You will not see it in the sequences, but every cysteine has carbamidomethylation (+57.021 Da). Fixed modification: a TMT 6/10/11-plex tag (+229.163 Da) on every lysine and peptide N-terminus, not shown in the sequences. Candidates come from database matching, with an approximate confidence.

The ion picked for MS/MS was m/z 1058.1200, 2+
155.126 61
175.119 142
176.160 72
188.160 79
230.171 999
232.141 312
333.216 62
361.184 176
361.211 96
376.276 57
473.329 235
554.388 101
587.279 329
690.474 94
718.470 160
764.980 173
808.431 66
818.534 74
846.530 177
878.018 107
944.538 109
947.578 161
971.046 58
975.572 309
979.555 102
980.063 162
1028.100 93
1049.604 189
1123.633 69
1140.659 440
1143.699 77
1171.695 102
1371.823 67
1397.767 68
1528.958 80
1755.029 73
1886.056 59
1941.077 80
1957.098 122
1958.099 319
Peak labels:
y1 175.12
y2 232.14
y3 361.18
y5 587.28
y6 944.54
y8 1140.66
y10 1397.77
b1 361.21
b2 718.47
b3 846.53
b4 975.57
b6 1171.70
b7 1528.96
b7++ 764.98
y8-NH3 1123.63
a1 333.22
a2 690.47
a3 818.53
a4 947.58
a6 1143.70
parent-NH3++ 1049.60
internal PVK 554.39
tag ion 230.17
ID: MKQEPVKPEEGR (99%)
Mods: only the fixed ones
Chemical formula: C84[13C]12H162N21[15N]3O26S
Monoisotopic mass: 2114.2126 Da
Share of listed intensity explained: 71%
Precursor neutral mass: 2114.225 Da
Stretches of unproven order: P5-V6, P8-E9

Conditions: Sample organism: Mus musculus. Sample conditions: material: skeletal muscle. Enzyme: trypsin. The measurements were made on Q Exactive HF.